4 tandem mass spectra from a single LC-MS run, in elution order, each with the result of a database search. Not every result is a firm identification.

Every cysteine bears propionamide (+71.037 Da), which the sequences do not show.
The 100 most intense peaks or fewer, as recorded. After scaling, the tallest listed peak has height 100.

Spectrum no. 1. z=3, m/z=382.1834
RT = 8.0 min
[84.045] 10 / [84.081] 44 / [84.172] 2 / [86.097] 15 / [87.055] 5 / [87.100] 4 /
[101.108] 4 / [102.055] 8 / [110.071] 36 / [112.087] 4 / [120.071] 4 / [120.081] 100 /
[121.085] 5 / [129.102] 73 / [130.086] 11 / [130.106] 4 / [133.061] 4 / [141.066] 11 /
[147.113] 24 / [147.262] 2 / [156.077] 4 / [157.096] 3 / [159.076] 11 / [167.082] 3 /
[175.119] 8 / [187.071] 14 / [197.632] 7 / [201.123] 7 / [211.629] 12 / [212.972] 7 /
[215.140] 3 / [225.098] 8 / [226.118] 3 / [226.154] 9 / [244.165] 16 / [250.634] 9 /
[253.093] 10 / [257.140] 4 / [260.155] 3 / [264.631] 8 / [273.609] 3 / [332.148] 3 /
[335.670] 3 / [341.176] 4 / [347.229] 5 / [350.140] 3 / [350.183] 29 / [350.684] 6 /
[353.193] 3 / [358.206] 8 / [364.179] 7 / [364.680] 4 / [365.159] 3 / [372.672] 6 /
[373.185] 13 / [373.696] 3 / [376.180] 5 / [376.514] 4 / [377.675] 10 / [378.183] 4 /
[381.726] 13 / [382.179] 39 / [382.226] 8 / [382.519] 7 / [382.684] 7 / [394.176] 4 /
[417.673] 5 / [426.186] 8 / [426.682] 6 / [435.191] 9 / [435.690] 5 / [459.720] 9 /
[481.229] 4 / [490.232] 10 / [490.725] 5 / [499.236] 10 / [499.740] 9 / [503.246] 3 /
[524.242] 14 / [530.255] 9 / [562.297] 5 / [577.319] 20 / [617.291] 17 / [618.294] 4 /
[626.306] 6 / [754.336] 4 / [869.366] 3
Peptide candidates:
- FKN[+0.9840]HSGDNPK - 0.99
Fragment assignments:
imm(K-NH3) 84.081
imm(N) 87.055
imm(K) 101.108
imm(H) 110.071
imm(F) 120.081
imm(F) iso1 121.085
y1-H2O 129.102
y1-NH3 130.086
y1-H2O iso1 130.106
y1 147.113
int HS 225.098
y2-H2O 226.154
y2 244.165
int N[+0.9840]H 253.093
b4(2+) 264.631
y3-NH3 341.176
y3 358.206
b3-H2O 373.185
precursor-H2O(3+) 376.180
precursor-H2O(3+) iso1 376.514
y7(2+) 377.675
b7(2+) 394.176
y8-H2O(2+) 426.186
y8-NH3(2+) 426.682
y8(2+) 435.191
y8(2+) iso1 435.690
y9-H2O(2+) 490.232
y9-NH3(2+) 490.725
y9(2+) 499.236
y9(2+) iso1 499.740
y5 530.255
y6 617.291
y6 iso1 618.294
y7 754.336
y8 869.366

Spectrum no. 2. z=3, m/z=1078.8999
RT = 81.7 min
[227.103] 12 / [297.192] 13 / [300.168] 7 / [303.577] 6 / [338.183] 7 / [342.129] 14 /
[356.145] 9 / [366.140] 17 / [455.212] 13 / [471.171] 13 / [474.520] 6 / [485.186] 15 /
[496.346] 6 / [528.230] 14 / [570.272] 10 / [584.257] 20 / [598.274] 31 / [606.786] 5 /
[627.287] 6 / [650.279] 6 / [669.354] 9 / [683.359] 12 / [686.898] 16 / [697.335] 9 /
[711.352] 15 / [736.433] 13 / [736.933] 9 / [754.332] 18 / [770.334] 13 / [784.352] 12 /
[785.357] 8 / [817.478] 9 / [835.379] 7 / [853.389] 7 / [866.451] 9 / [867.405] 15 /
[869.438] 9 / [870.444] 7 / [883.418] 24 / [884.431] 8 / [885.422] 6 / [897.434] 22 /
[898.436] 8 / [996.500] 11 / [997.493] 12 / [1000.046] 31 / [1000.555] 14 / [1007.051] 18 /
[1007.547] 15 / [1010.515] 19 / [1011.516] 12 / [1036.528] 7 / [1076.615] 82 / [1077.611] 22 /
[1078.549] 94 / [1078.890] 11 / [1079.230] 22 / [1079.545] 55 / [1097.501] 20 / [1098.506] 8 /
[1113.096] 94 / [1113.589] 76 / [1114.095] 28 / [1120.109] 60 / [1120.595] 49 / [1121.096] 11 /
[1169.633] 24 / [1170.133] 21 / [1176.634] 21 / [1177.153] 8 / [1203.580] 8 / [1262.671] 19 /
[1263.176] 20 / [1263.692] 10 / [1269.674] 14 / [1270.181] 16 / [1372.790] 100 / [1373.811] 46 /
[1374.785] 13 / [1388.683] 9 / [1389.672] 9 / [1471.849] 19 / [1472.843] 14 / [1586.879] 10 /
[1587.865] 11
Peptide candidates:
- IPEDE[+14.0157]IWLPEPESVDVPAKPITTTFLQR - 0.25
- IPEDEIWLPEPE[+14.0157]SVDVPAKPITTTFLQR - 0.05
- IPEDEIWLPE[+14.0157]PESVDVPAKPITTTFLQR - 0.05
Same sequence; the site is what is uncertain.
Fragment assignments for the leading candidate:
int PE 227.103
int PAK 297.192
int IW 300.168
int PED 342.129
int EPE 356.145
b4 455.212
int PEDE[+14.0157] 485.186
int PESVD 528.230
a5 570.272
b5 598.274
a6 683.359
y12(2+) 686.898
b6 711.352
y13(2+) 736.433
y13(2+) iso1 736.933
int PEDE[+14.0157]IW 784.352
int PEDE[+14.0157]IW iso1 785.357
a7 869.438
a7 iso1 870.444
b7 897.434
b7 iso1 898.436
y18(2+) 1000.046
y18(2+) iso1 1000.555
b8 1010.515
b8 iso1 1011.516
y9 1076.615
y9 iso1 1077.611
y20(2+) 1113.096
y20(2+) iso1 1113.589
y20(2+) iso2 1114.095
y21(2+) 1169.633
y21(2+) iso1 1170.133
y22(2+) 1262.671
y22(2+) iso1 1263.176
y12 1372.790
y13 1471.849
y13 iso1 1472.843
y14 1586.879

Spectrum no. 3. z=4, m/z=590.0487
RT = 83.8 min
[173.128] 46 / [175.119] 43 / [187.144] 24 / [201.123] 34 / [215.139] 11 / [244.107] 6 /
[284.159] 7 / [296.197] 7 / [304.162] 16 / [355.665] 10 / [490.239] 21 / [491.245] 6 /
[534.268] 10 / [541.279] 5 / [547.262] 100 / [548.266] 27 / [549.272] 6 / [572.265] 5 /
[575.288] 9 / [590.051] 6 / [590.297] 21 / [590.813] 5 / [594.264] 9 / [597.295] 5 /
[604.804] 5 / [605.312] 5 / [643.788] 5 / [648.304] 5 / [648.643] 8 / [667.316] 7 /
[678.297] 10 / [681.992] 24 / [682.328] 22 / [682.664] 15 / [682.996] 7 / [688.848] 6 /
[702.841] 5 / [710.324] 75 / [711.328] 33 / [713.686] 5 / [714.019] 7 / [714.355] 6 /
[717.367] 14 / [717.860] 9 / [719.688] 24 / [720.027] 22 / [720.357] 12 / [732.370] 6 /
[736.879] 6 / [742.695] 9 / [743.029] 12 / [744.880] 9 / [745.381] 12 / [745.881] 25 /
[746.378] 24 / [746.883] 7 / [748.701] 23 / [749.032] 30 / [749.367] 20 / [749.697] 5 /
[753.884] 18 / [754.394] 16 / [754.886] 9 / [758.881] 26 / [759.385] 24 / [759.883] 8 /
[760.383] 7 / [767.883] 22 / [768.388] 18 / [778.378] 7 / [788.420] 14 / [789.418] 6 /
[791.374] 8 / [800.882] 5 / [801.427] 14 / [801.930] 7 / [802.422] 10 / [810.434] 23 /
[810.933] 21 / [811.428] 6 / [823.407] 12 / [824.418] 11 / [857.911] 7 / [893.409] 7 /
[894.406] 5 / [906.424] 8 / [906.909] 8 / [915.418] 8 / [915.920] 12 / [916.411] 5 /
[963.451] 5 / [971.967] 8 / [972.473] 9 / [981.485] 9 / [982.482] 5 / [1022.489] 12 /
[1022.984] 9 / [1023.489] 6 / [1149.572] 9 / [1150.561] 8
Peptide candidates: no confident match

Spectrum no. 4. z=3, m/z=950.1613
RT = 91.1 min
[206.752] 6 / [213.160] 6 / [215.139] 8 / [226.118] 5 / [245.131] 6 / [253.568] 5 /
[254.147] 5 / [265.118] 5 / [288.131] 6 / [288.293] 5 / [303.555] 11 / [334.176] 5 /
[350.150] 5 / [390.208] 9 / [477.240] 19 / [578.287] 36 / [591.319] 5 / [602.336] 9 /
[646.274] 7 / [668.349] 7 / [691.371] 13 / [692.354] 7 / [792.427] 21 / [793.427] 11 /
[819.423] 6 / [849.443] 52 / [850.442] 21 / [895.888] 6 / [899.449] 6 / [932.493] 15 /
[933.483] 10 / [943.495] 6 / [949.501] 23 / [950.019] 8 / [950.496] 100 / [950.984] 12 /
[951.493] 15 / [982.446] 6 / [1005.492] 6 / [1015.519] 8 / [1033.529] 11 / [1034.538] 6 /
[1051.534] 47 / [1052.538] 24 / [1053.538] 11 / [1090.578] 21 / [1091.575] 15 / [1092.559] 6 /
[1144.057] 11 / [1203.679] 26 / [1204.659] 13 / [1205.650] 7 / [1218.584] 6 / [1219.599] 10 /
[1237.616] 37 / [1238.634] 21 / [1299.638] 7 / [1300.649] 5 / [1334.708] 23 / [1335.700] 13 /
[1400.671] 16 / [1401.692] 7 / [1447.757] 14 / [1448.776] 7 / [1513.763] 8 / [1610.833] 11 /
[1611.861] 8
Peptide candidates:
- KFSLDDLLTGIMLYWTTGTITSSQR at M+1 - 0.99
Fragment assignments:
int LT 215.139
int IM 245.131
int WT 288.131
int YW 350.150
y3 390.208
y4 477.240
y5 578.287
b5 591.319
b11(2+) 602.336
y6 691.371
y7 792.427
y7 iso1 793.427
b7 819.423
y8 849.443
y8 iso1 850.442
y16-NH3(2+) 899.449
b8 932.493
y10-H2O 1033.529
y10-H2O iso1 1034.538
y10 1051.534
y10 iso1 1052.538
y10 iso2 1053.538
b10 1090.578
b10 iso1 1091.575
y11-H2O 1219.599
y11 1237.616
b12 1334.708
y12 1400.671
y13 1513.763
b14 1610.833

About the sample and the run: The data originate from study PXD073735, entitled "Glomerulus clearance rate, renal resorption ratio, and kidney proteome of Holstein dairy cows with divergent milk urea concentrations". Material from Bos taurus was analysed. enzyme=trypsin. What were the spectra measured on? Q Exactive HF.